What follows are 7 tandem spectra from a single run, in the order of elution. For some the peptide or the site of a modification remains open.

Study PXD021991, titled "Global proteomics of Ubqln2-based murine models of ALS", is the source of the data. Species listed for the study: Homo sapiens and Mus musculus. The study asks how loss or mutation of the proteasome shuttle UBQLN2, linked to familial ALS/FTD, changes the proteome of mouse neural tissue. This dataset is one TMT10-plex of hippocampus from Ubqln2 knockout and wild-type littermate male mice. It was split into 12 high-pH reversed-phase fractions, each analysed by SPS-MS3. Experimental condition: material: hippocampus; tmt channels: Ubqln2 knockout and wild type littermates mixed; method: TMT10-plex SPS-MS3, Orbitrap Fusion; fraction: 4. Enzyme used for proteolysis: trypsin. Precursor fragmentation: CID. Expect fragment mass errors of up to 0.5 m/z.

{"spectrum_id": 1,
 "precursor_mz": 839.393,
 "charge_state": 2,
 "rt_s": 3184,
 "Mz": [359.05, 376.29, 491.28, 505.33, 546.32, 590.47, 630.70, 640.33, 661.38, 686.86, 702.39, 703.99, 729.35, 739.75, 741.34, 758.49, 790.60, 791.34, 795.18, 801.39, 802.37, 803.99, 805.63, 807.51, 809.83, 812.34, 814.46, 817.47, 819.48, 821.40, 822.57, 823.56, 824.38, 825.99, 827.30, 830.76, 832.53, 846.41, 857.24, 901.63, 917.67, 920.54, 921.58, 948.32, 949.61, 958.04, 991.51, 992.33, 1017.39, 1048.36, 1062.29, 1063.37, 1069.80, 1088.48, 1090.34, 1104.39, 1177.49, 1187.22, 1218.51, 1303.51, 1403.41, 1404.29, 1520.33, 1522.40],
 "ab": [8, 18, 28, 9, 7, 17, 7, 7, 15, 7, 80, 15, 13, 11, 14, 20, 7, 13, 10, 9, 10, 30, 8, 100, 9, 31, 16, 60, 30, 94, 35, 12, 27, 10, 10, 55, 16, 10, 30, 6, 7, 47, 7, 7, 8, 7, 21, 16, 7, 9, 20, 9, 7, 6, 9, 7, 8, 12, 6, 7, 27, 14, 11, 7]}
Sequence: NC[Carbamidomethyl]PEDAAVC[Carbamidomethyl]AVDK[TMT6plex] 0.99
Labelled peaks:
* 376.29 = y1
* 491.28 = y2
* 590.47 = y3
* 661.38 = y4
* 702.39 = y11++
* 741.34 = b7-NH3
* 758.49 = b7
* 821.40 = y5
* 822.57 = y5 isotope
* 830.76 = parent-H2O++
* 857.24 = b8
* 920.54 = y6
* 921.58 = y6 isotope
* 991.51 = y7
* 992.33 = y7 isotope
* 1017.39 = b9
* 1088.48 = b10
* 1177.49 = y9
* 1187.22 = b11

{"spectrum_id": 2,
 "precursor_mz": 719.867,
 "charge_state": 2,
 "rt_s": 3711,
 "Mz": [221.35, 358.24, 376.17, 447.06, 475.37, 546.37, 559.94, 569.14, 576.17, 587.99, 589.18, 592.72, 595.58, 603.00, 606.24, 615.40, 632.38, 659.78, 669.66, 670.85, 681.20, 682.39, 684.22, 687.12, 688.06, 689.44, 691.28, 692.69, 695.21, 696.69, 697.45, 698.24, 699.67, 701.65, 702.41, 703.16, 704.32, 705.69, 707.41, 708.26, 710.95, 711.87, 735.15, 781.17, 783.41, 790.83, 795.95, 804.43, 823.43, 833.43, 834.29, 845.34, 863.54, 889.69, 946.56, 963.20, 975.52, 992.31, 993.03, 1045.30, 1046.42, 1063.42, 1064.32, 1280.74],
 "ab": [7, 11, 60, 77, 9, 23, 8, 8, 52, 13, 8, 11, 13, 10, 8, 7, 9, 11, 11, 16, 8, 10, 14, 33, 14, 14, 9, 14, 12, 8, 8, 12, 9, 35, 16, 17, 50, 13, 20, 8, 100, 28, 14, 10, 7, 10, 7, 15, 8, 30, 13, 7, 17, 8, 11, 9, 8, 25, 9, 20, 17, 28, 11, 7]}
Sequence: TFDELEQEAK[TMT6plex] 0.99
Labelled peaks:
* 358.24 = y1-H2O
* 376.17 = y1
* 447.06 = y2
* 576.17 = y3
* 606.24 = b5
* 704.32 = y4
* 710.95 = parent-H2O++
* 735.15 = b6
* 833.43 = y5
* 834.29 = y5 isotope
* 845.34 = b7-H2O
* 946.56 = y6
* 992.31 = b8
* 1045.30 = b9-H2O
* 1046.42 = b9-H2O isotope
* 1063.42 = b9
* 1064.32 = b9 isotope

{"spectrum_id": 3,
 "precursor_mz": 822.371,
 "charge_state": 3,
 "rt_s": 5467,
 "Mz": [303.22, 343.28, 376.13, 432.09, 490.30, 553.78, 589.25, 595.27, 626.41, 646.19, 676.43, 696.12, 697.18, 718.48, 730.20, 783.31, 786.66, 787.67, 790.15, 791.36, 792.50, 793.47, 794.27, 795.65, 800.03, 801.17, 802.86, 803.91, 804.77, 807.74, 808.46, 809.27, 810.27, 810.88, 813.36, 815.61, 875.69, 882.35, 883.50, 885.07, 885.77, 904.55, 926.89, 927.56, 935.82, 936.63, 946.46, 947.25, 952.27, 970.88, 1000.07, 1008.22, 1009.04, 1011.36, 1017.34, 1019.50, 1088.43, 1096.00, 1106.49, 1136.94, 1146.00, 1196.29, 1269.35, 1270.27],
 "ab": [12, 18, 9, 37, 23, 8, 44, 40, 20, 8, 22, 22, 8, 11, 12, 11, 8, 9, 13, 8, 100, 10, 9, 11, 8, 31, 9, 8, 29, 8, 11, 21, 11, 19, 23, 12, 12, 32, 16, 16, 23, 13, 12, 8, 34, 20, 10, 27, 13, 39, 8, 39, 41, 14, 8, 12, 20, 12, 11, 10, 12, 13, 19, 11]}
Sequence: [TMT6plex]-TTN[Deamidated]DLEDSYGQEWTYEQR 0.90
Labelled peaks:
* 303.22 = y2 or a1
* 432.09 = y3 or b2
* 553.78 = b8++
* 595.27 = y4
* 696.12 = y5
* 697.18 = y5 isotope
* 783.31 = b12-H2O++
* 792.50 = b12++
* 882.35 = y6
* 883.50 = y6 isotope
* 926.89 = b14-H2O++
* 935.82 = b14++
* 1008.22 = b15-H2O++ or y16-H2O++
* 1011.36 = y7
* 1019.50 = b7
* 1088.43 = b8-H2O
* 1106.49 = b8
* 1136.94 = b17-H2O++
* 1146.00 = b17++
* 1196.29 = y9
* 1269.35 = b9
* 1270.27 = b9 isotope

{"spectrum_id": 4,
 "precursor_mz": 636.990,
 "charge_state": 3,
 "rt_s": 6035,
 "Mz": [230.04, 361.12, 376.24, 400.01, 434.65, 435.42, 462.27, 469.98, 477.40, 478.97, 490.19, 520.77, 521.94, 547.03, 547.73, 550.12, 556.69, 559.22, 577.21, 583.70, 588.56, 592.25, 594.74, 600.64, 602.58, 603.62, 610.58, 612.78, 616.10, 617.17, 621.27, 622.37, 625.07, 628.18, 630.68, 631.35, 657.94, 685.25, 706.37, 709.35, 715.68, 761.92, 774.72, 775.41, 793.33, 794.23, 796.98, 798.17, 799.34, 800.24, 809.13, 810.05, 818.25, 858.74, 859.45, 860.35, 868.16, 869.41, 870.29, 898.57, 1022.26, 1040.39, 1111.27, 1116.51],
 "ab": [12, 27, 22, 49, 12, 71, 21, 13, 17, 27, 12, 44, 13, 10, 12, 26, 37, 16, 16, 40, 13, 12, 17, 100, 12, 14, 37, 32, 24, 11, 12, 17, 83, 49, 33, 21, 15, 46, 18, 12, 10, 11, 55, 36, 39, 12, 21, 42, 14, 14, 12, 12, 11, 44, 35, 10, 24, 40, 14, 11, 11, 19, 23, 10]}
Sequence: [TMT6plex]-IDNIIASC[Carbamidomethyl]SEDTSVR 0.99
Labelled peaks:
* 361.12 = y3
* 462.27 = y4
* 477.40 = y8++
* 478.97 = b7++
* 520.77 = y9++
* 556.69 = y10++
* 559.22 = y5-H2O or b8++
* 577.21 = y5
* 602.58 = b9++
* 612.78 = y11++
* 657.94 = b10-H2O++
* 685.25 = b4
* 706.37 = y6
* 774.72 = b12++
* 793.33 = y7
* 794.23 = y7 isotope
* 798.17 = b5
* 799.34 = b5 isotope
* 818.25 = b13++
* 858.74 = b14-H2O++
* 868.16 = b14++
* 869.41 = b6
* 870.29 = b6 isotope
* 1040.39 = y9
* 1111.27 = y10
* 1116.51 = b8

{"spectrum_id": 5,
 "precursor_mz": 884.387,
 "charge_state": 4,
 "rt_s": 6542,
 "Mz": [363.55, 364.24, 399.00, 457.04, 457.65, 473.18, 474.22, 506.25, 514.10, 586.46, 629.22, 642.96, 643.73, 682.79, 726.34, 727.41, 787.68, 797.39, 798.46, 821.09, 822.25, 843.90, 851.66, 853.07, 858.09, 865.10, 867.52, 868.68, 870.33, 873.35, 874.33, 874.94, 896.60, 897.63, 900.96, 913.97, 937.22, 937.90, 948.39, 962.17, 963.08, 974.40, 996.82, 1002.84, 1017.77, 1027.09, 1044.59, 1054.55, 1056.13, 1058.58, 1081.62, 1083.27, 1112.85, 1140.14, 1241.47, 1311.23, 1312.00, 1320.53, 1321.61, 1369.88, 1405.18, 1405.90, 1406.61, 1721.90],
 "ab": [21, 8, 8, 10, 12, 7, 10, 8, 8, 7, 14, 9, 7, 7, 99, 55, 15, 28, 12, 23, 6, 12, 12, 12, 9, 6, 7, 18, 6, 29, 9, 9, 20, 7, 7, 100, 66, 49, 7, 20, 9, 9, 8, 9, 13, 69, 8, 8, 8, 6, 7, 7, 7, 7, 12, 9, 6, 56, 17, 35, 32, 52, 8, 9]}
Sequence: [TMT6plex]-GHC[Carbamidomethyl]QEGLC[Carbamidomethyl]IC[Carbamidomethyl]EEGYQ[Deamidated]GPDC[Carbamidomethyl]SAVAPPEDLR 0.65; else [TMT6plex]-GHC[Carbamidomethyl]Q[Deamidated]EGLC[Carbamidomethyl]IC[Carbamidomethyl]EEGYQGPDC[Carbamidomethyl]SAVAPPEDLR 0.10; else another sequence or form 0.25
Localization is not certain.
Labelled peaks for the first candidate:
* 363.55 = y6++
* 506.25 = b7++
* 514.10 = y4-H2O
* 586.46 = b8++
* 629.22 = y5
* 642.96 = b9++
* 726.34 = y6
* 727.41 = y6 isotope
* 787.68 = b11++
* 797.39 = y7
* 798.46 = y7 isotope
* 870.33 = a6
* 896.60 = y8
* 897.63 = y8 isotope
* 962.17 = b14++
* 1017.77 = b15-H2O++ or b15-NH3++
* 1054.55 = y10
* 1241.47 = b19++
* 1311.23 = b21-H2O++
* 1369.88 = b22++
* 1405.18 = b23++

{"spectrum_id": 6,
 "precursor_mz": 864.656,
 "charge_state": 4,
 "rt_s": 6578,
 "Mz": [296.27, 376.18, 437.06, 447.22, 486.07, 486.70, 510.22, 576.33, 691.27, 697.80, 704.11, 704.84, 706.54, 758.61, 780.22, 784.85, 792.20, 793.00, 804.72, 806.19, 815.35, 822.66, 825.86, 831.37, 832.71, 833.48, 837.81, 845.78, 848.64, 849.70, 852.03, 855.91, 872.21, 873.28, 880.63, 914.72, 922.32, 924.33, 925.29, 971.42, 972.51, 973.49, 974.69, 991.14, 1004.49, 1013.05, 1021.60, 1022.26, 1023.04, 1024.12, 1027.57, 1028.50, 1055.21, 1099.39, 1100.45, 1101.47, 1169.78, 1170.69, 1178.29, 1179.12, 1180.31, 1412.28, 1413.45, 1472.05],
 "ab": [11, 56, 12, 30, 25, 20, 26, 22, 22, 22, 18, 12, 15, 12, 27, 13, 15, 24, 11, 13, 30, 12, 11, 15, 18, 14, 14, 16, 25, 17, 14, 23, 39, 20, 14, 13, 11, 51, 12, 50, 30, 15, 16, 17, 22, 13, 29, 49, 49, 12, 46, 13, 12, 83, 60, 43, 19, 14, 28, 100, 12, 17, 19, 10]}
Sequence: [TMT6plex]-VMDEPAVQPSEPVSPSC[Carbamidomethyl]DYDTETDEAK[TMT6plex] picked at isotope +1 0.99
Labelled peaks:
* 376.18 = y1
* 447.22 = y2
* 576.33 = y3
* 691.27 = y4
* 704.11 = b4
* 792.20 = y5
* 804.72 = b13++
* 848.64 = b14++
* 872.21 = b6
* 873.28 = b6 isotope
* 880.63 = y13++
* 924.33 = y14++
* 971.42 = b7
* 972.51 = b7 isotope
* 1013.05 = y16-H2O++
* 1022.26 = y16++ or y7
* 1099.39 = b8
* 1100.45 = b8 isotope
* 1178.29 = y19++

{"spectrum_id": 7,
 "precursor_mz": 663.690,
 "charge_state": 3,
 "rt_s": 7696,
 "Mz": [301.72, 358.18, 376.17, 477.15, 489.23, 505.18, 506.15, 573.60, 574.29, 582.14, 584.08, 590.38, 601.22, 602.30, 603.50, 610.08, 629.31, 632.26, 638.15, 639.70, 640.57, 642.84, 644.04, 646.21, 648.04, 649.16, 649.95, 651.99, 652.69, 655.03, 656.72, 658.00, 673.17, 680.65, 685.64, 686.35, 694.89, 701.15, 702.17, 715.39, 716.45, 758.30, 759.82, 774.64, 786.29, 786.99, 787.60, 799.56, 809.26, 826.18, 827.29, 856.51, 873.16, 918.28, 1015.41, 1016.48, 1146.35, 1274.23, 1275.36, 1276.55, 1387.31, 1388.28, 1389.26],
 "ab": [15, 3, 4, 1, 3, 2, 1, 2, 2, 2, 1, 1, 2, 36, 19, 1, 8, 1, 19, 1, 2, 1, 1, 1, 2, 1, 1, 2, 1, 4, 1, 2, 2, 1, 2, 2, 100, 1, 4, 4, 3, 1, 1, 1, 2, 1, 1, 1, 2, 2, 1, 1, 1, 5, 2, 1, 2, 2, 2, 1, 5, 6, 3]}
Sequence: [TMT6plex]-EQWLNN[Deamidated]MQIPEK[TMT6plex] 0.50; else [TMT6plex]-EQWLN[Deamidated]NMQIPEK[TMT6plex] 0.40
Localization is not certain.
Labelled peaks for the first candidate:
* 301.72 = y3++
* 376.17 = y1
* 505.18 = y2
* 573.60 = b7++
* 602.30 = y3
* 603.50 = y3 isotope
* 638.15 = b8++
* 715.39 = y4
* 1015.41 = b6
* 1016.48 = b6 isotope